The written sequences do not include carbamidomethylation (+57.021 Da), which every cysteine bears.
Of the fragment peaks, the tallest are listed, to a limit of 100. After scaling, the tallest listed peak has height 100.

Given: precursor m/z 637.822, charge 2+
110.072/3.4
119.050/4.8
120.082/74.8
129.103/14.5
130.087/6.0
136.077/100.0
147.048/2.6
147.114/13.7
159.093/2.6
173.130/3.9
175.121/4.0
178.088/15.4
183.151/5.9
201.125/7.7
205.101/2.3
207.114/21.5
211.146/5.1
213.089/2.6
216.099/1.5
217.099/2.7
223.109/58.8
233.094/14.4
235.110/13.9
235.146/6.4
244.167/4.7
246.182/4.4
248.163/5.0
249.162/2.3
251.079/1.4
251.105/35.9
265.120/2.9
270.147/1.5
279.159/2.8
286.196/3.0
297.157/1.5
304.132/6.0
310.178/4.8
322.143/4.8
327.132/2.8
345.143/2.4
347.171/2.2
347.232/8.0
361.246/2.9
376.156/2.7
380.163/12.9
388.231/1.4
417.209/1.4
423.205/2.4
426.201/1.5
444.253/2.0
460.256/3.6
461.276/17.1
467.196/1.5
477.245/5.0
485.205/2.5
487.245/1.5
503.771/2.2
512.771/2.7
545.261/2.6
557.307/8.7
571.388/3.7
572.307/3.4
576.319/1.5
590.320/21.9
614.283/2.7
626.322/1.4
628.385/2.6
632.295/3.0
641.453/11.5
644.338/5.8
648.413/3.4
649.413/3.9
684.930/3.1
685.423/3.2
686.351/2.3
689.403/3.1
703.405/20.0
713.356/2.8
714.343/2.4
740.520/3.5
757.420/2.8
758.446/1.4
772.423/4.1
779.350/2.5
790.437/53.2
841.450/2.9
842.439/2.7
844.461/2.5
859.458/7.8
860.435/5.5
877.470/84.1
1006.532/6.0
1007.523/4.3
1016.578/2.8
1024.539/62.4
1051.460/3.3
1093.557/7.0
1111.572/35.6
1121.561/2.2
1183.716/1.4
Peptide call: YSFSSLENTVK, probability 0.99
Modified residues: none | Monoisotopic mass: 1273.6190 Da | Intensity explained: 78% | Observed mass: 1273.629 Da
Assigned peaks:
ion	m/z
imm(F)	120.082
y1-H2O	129.103
y1-NH3	130.087
imm(Y)	136.077
y1	147.114
int SL-CO	173.130
int SL	201.125
int SF-CO	207.114
int NT	216.099
int SF-H2O	217.099
a2	223.109
b2-H2O	233.094
int SF	235.110
y2	246.182
b2	251.105
int SFS-H2O	304.132
int SFS	322.143
int ENT-H2O	327.132
int ENT	345.143
y3	347.232
b3-H2O	380.163
y4-NH3	444.253
y4	461.276
b4-H2O	467.196
b4	485.205
y9-H2O 2+	503.771
y9 2+	512.771
y5-H2O	572.307
y5	590.320
y6	703.405
y7-H2O	772.423
y7	790.437
y8-H2O	859.458
y8-NH3	860.435
y8	877.470
y9-H2O	1006.532
y9	1024.539
y10-H2O	1093.557
y10	1111.572

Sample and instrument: In terms of species, the sample is from Homo sapiens. The data were collected using HCD fragmentation.